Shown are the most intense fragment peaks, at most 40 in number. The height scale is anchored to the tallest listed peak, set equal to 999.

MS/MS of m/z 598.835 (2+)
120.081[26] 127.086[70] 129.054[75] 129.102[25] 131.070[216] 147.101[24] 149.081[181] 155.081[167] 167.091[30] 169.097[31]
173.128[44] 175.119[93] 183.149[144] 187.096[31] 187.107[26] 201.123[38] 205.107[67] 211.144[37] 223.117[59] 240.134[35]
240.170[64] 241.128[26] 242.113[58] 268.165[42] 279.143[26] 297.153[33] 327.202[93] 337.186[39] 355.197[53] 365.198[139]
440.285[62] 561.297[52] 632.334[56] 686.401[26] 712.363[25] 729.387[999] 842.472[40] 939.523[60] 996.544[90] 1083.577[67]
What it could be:
* LSGPIPASLADR | almost certain
Mods: none
Share of listed intensity explained: 71%
Bonds covered: 8 of 11
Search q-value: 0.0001
Neutral mass: 1195.655 Da
Residues whose order the peaks leave open: S8-D11
Fragment ions: y1 at 175.119 | y5 at 561.297 | y6 at 632.334 | y7 at 729.387 | y7++ at 365.198 | y8 at 842.472 | y9 at 939.523 | y10 at 996.544 | y11 at 1083.577 | b2 at 201.123 | b4 at 355.197 | y7-NH3 at 712.363 | b3-H2O at 240.134 | b4-H2O at 337.186 | a2 at 173.128 | a4 at 327.202 | internal GP-CO at 127.086 | internal GP at 155.081 | internal PA at 169.097 | internal PI-CO at 183.149 | internal PI at 211.144 | internal SGP at 242.113 | internal GPI at 268.165

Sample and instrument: This one is from Marchantia polymorpha. For digestion, trypsin was used. Instrument and fragmentation method: Orbitrap Exploris 480, HCD.